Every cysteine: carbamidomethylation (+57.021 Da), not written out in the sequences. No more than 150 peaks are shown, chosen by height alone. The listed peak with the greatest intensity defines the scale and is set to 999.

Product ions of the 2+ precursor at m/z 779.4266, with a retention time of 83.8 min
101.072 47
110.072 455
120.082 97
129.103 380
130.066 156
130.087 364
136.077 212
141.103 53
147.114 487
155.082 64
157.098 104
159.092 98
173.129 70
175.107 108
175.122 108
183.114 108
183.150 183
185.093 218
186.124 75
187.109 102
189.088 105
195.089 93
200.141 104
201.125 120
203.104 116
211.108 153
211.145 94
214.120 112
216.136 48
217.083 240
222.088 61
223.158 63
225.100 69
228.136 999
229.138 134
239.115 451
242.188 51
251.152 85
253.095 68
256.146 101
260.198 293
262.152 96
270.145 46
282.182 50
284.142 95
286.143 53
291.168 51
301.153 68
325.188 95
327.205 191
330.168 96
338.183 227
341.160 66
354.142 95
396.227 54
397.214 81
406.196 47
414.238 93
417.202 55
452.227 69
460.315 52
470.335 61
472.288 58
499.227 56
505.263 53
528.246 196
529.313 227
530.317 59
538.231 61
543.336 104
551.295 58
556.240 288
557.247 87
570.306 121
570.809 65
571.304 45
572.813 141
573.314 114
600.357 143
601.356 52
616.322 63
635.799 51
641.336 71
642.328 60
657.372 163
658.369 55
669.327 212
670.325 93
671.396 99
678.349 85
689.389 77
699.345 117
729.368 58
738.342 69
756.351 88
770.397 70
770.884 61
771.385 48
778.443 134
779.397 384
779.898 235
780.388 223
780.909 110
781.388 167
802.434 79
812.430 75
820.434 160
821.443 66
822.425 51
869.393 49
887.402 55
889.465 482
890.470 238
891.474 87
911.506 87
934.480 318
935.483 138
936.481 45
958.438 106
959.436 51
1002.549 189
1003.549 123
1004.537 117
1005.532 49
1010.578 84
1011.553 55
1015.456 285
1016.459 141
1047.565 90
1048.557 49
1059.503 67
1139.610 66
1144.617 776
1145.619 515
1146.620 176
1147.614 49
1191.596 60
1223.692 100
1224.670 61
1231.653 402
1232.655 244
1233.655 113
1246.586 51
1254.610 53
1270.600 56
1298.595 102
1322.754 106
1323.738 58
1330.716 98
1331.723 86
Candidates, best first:
1) LNVSPINYQGPISR 0.99
Chemical formula: C69H112N20O21 | Theoretical neutral mass: 1556.8311 Da | Explained intensity: 32% | Backbone bonds with an ion: 11 of 13 | Order not shown by the fragments: L1-N2, P11-I12
Marked peaks: 175.122 y1, 262.152 y2, 472.288 y4, 529.313 y5, 657.372 y6, 820.434 y7, 934.480 y8, 1047.565 y9, 1144.617 y10, 572.813 y10(2+), 1231.653 y11, 1330.716 y12, 228.136 b2, 327.205 b3, 414.238 b4, 211.108 b2-NH3, 396.227 b4-H2O, 397.214 b4-NH3, 200.141 a2, 301.153 internal-NVS, 325.188 internal-PIN, 101.072 imm. Q, 136.077 imm. Y, 229.138 b2 isotope, 530.317 y5 isotope, 573.314 y10(2+) isotope, 821.443 y7 isotope, 935.483 y8 isotope, 936.481 y8 2nd isotope, 1145.619 y10 isotope, 1146.620 y10 2nd isotope, 1147.614 y10 3rd isotope, 1232.655 y11 isotope, 1233.655 y11 2nd isotope, 1331.723 y12 isotope

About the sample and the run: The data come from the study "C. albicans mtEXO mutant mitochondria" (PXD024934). The material is from Candida albicans. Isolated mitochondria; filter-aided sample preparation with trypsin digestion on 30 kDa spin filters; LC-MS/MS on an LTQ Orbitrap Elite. For digestion, trypsin was used. Setup: LTQ Orbitrap Elite, HCD.